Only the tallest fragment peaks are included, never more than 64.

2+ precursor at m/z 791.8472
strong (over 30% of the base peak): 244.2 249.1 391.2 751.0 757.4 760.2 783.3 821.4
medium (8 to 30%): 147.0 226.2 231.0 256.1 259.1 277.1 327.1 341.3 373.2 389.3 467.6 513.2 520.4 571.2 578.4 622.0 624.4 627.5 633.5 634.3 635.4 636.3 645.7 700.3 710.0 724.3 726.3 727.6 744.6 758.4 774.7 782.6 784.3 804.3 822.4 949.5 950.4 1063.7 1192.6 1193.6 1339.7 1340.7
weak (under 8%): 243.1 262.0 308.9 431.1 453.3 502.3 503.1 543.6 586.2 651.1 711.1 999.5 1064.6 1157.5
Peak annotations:
147.0 → y1 +K
244.2 → y2 +P
724.3 → y6
821.4 → y7 +P
949.5 → y8 +K
1192.6 → y10 +EN
727.6 → y12 2+ +FN
277.1 → b2 +EF
391.2 → b3 +N
520.4 → b4 +E
634.3 → b5 +N
1339.7 → b11
226.2 → y2-H2O
259.1 → b2-H2O
373.2 → b3-H2O
502.3 → b4-H2O
503.1 → b4-NH3
249.1 → a2
783.3 → precursor-H2O 2+
822.4 → y7 M+1
1193.6 → y10 M+1
1340.7 → b11 M+1
Rank 1: EFNENKPSM[Oxidation]DMPK, tentative, 60% or EFNENKPSMDM[Oxidation]PK, tentative, 40%
Species: Ruminiclostridium cellulolyticum
Precursor neutral mass: 1581.680 Da

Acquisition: Digestion of the proteins employed trypsin. Setup: LTQ Orbitrap Elite, HCD. Fragment masses are of low resolution, good to about 0.5 m/z.